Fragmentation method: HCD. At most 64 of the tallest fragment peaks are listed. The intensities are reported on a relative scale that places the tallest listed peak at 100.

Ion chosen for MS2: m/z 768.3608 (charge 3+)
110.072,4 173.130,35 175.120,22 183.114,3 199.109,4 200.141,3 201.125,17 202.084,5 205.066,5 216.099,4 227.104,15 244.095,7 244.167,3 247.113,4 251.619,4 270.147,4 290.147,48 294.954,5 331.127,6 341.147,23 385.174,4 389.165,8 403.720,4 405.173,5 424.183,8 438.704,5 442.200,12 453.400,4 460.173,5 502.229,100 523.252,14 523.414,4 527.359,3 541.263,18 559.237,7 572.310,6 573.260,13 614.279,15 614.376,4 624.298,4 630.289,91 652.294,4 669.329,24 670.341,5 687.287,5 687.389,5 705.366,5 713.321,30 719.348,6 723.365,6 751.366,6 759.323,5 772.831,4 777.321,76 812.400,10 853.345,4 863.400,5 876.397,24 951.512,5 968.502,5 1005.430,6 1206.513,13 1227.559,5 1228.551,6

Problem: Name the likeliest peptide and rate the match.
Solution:
#1 SLPENTVQVESNEVM[+15.9949]GAPDDR (prob. 99%)

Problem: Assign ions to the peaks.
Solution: {"a2": 173.130, "y1": 175.120, "b2-H2O": 183.114, "int(PE-CO)": 199.109, "b2": 201.125, "int(SN)": 202.084, "int(M[+15.9949]G)": 205.066, "int(NT)": 216.099, "int(PE)": 227.104, "int(EN)": 244.095, "int(VM[+15.9949])": 247.113, "y4++": 251.619, "y2": 290.147, "int(ESN)": 331.127, "int(PEN)": 341.147, "y7++": 389.165, "y3": 405.173, "y8++": 438.704, "int(ESNE)": 460.173, "y4": 502.229, "b5-H2O": 523.252, "b5": 541.263, "y5": 573.260, "b6-H2O": 624.298, "y6": 630.289, "y7-CH4SO": 713.321, "b7-H2O": 723.365, "y7-H2O": 759.323, "y14-H2O++": 772.831, "y7": 777.321, "y8": 876.397, "b9": 968.502, "y9": 1005.430, "y11": 1206.513}